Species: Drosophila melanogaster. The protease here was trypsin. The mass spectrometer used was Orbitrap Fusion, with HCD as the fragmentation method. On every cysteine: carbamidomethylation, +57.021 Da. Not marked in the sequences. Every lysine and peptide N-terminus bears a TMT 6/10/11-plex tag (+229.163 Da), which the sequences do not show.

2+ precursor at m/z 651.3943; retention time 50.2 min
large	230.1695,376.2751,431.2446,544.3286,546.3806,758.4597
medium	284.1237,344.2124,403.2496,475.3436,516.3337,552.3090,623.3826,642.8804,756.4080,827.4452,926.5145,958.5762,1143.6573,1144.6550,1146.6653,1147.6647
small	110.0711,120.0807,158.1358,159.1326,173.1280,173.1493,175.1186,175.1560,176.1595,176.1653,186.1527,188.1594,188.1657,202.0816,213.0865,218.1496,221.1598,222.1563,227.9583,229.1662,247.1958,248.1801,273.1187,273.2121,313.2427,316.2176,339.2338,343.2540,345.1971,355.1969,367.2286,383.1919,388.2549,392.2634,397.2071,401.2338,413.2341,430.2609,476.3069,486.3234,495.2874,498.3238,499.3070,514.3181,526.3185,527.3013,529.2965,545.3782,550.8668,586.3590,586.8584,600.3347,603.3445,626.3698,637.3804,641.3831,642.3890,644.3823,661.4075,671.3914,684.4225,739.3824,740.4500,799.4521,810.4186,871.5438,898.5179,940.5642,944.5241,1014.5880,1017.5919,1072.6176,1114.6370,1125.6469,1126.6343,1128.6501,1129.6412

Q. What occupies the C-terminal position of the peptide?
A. Lysine (K).

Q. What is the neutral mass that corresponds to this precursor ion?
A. Applying (m/z − 1.00728) × 2 yields 1300.774 Da.

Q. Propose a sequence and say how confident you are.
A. NSLPDAVK
Probability correct: 0.99
Next best: none close

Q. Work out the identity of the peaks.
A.
m/z 758.4597: y5
m/z 431.2446: b2
m/z 230.1695: whole tag
m/z 546.3806: y3
m/z 544.3286: b3
m/z 376.2751: y1
m/z 756.4080: b5
m/z 516.3337: a3
m/z 344.2124: b1
m/z 403.2496: a2
m/z 827.4452: b6
m/z 475.3436: y2
m/z 284.1237: internal PDA
m/z 642.8804: prec-NH3^2
m/z 958.5762: y7
m/z 926.5145: b7
m/z 871.5438: y6
m/z 413.2341: b2-H2O
m/z 316.2176: a1
m/z 661.4075: y4
m/z 526.3185: b3-H2O
m/z 642.3890: prec-H2O^2
m/z 383.1919: internal PDAV
m/z 213.0865: internal PD
m/z 527.3013: b3-NH3
m/z 740.4500: y5-H2O
m/z 898.5179: a7
m/z 739.3824: b5-NH3
m/z 799.4521: a6
m/z 644.3823: y4-NH3
m/z 810.4186: b6-NH3
m/z 940.5642: y7-H2O
m/z 641.3831: b4
m/z 397.2071: internal LPDA

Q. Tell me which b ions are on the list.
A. b1, b2, b3, b4, b5, b6 and b7.

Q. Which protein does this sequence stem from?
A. Eukaryotic translation initiation factor 6 (eIF6, P56538), residues 86 to 93.